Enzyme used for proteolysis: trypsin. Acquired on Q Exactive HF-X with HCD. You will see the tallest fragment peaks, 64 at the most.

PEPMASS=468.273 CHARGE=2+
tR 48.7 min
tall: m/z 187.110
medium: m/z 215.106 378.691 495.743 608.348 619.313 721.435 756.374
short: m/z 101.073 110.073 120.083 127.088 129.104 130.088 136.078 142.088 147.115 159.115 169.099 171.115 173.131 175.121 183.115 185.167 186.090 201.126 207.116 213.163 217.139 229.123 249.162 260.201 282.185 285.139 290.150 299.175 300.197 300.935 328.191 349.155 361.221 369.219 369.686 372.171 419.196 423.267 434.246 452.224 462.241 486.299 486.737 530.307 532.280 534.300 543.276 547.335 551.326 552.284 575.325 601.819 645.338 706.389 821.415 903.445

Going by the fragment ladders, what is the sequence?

Given a precursor m/z of 468.273 and a charge of 2+, the neutral mass equals 934.531 Da.

y ladder as read from the C-terminus, with water plus a proton (19.018) as the base:
y1 147.115: +128.097 = K
y2 260.201: +113.086 = L/I
y3 423.267: +163.066 = Y
y4 551.326: +128.059 = Q
y5 608.348: +57.022 = G
y6 721.435: +113.087 = L/I
Last y ion to MH+: 214.10 = a gap that could be D + V

The b series is read from the N-terminus and starts from a proton (1.007):
b2 215.106: +214.099 = a gap that could be D + V
b3 328.191: +113.085 = L/I

What the steps support is <214.099>LGQYLK; they leave the rest open. I and L are not distinguished.

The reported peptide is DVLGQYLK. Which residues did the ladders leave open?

DV weighs 214.095, for the gap of 214.099.
Total: 934.512 Da calculated, 934.531 Da from the precursor.

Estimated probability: 90%
Annotated peaks:
| m/z | ion |
|---|---|
| 187.110 | a2+ |
| 721.435 | y6+ |
| 608.348 | y5+ |
| 215.106 | b2+ |
| 185.167 | internal VL-CO |
| 349.155 | internal GQY |
| 299.175 | internal LGQ |
| 147.115 | y1+ |
| 423.267 | y3+ |
| 462.241 | internal LGQY |
| 260.201 | y2+ |
| 129.104 | y1-H2O+ |
| 186.090 | internal GQ |
| 300.197 | a3+ |
| 213.163 | internal VL |
| 361.221 | y6++ |
| 101.073 | immonium Q |
| 130.088 | y1-NH3+ |
| 551.326 | y4+ |
| 136.078 | immonium Y |
| 534.300 | y4-NH3+ |
| 171.115 | internal LG |
| 328.191 | b3+ |
Probably co-isolated: ISVISFHSLEDR (3+), giving y1+ 175.121, b2+ 201.126, y2+ 290.150, y3+ 419.196, y4+ 532.280, y5+ 619.313, y6+ 756.374, y7+ 903.445